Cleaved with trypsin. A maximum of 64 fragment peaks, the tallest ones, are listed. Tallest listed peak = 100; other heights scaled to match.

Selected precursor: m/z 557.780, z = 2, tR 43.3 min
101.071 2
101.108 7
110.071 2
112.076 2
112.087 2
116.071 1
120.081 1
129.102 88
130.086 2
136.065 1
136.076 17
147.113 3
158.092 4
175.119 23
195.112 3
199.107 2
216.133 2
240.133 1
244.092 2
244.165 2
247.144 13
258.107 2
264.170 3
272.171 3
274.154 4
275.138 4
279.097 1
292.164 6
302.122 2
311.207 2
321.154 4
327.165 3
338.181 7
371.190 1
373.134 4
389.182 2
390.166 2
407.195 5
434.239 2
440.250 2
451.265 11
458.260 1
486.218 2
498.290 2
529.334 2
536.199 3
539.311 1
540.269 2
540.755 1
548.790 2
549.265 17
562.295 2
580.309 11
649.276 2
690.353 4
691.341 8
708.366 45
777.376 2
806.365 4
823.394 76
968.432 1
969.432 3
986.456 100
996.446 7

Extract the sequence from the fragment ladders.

Precursor m/z 557.780 at 2+ works out to 1113.545 Da neutral mass.

The y-ion series, read from the C-terminus, with a start of 19.018 (water plus a proton):
y1 175.119: +156.101 = R
y2 338.181: +163.062 = Y
y3 451.265: +113.084 = L/I
y4 580.309: +129.044 = E
y5 708.366: +128.057 = Q
y6 823.394: +115.028 = D
y7 986.456: +163.062 = Y
Step from the final y ion to the whole peptide (MH+): 128.10 = K

From the N-terminus, the b series, with one proton (1.007) as its origin:
b2 292.164: +291.157 = possibly K + Y
b3 407.195: +115.031 = D
b(n) 777.376: +370.181 = residues not identified by this step
Subtract the last b ion from the whole peptide (MH+, less water): 319.17 = possibly R + Y

The matched peptide is KYDQELYR, calculated mass 1113.545 Da. The mass differences alone cannot distinguish L from I.

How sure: 99%
Annotated peaks:
ion	m/z
y1	175.119
y2	338.181
y3	451.265
y4	580.309
y5	708.366
y6	823.394
y7	986.456
b2	292.164
b3	407.195
b6	777.376
y1-NH3	158.092
y2-NH3	321.154
y3-NH3	434.239
y4-H2O	562.295
y5-H2O	690.353
y5-NH3	691.341
y6-NH3	806.365
y7-NH3	969.432
b2-H2O	274.154
b2-NH3	275.138
b3-H2O	389.182
b3-NH3	390.166
a1	101.108
a2	264.170
prec-NH3 2+	549.265
int DQ	244.092
int QE	258.107
int YD	279.097
int QEL	371.190
int DQE	373.134
int DQEL	486.218
int YDQE	536.199
imm(Q)	101.071
imm(R-NH3)	112.087
imm(Y)	136.076